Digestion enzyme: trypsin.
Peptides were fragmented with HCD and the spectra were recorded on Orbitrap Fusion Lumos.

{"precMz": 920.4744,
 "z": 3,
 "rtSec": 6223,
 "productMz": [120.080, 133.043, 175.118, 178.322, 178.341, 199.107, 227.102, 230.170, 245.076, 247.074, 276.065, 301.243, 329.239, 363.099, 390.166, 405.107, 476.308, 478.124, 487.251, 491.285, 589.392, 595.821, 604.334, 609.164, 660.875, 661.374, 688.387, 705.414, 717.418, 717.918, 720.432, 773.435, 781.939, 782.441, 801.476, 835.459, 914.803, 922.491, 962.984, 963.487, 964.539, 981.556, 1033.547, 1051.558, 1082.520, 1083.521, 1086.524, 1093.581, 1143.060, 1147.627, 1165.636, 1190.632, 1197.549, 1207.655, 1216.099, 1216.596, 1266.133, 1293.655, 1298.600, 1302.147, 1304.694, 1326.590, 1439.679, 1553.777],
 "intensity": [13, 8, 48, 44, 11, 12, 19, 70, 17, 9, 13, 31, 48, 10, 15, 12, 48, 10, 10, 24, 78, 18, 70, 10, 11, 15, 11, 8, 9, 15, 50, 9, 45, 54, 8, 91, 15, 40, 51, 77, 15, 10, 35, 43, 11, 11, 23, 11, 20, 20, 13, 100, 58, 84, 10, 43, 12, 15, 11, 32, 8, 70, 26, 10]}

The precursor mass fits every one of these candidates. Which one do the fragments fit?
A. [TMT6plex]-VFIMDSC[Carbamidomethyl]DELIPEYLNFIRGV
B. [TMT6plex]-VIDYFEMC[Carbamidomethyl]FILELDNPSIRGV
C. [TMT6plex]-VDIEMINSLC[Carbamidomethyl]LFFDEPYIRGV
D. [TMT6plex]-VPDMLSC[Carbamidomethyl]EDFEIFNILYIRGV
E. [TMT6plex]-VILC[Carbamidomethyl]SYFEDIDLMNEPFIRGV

A, [TMT6plex]-VFIMDSC[Carbamidomethyl]DELIPEYLNFIRGV. Match counts for b and y ions: 20 for A, 2 for B, 2 for C, 3 for D and 2 for E.

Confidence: 0.99
Peak annotations: 120.08 Imm-F, 133.04 Imm-C(cam), 199.11 int. PE-28, 227.10 int. PE, 230.17 whole tag, 245.08 int. DE, 247.07 int. MD, 276.07 int. C[Carbamidomethyl]D, 301.24 a1, 329.24 b1, 363.10 int. DSC[Carbamidomethyl], 390.17 int. PEY, 405.11 int. C[Carbamidomethyl]DE, 476.31 b2, 478.12 int. DSC[Carbamidomethyl]D, 491.29 y8^2, 589.39 b3, 595.82 y10-17^2, 604.33 y10^2, 660.88 y11^2, 661.37 y11^2 13C, 688.39 y6-17, 705.41 y6, 717.42 y12^2, 717.92 y12^2 13C, 720.43 b4, 781.94 y13^2, 782.44 y13^2 13C, 801.48 y7-17, 835.46 b5, 914.80 prec-17^3, 922.49 b6, 962.98 y16^2, 963.49 y16^2 13C, 964.54 y8-17, 981.56 y8, 1082.52 b7, 1083.52 b7 13C, 1093.58 y9-17, 1190.63 y10-17, 1197.55 b8, 1207.66 y10, 1216.10 y20^2, 1298.60 a9, 1326.59 b9, 1439.68 b10